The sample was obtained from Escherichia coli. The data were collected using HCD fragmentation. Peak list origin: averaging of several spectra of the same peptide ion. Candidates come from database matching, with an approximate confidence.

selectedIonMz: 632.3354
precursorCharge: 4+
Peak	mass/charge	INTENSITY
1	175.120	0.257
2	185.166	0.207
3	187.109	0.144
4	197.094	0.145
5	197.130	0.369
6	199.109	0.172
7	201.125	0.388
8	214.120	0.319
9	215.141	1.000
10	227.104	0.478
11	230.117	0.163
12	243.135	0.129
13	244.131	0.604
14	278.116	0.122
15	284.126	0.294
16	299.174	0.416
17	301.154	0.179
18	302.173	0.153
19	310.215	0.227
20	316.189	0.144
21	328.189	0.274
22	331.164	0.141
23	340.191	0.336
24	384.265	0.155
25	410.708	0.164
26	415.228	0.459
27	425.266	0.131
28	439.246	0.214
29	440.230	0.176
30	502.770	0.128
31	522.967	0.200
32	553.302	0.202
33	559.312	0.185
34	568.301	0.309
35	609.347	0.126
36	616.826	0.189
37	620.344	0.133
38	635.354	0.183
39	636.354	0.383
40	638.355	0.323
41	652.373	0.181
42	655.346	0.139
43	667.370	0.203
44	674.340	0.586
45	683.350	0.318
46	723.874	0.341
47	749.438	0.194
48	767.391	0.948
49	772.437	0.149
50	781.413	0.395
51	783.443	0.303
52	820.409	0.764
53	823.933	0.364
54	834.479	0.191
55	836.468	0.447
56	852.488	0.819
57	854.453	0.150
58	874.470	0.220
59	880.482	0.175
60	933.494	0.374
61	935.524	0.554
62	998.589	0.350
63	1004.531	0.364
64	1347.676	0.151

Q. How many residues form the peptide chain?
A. 22 residues long.

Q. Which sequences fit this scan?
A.
* VNPELVEVLSVDDLAIHEEHLR - high, 99%

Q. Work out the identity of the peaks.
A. 175.120 y(1), 197.094 b(2)-NH3, 214.120 b(2), 328.189 int(VEV), 340.191 int(PEL), 410.708 y(6) 2+, 415.228 int(LSVD), 425.266 y(3), 502.770 y(8) 2+, 553.302 b(5), 559.312 y(9) 2+, 568.301 int(PELVE), 616.826 y(10) 2+, 652.373 b(6), 667.370 int(PELVEV), 674.340 y(11) 2+, 683.350 y(5), 723.874 y(12) 2+, 767.391 y(13) 2+, 781.413 b(7), 820.409 y(6), 823.933 y(14) 2+, 852.488 a(8), 880.482 b(8), 933.494 y(7), 1004.531 y(8), 1347.676 y(11)

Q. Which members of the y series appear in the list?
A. y1, y3, y5, y6, y7, y8, y9, y10, y11, y12, y13 and y14.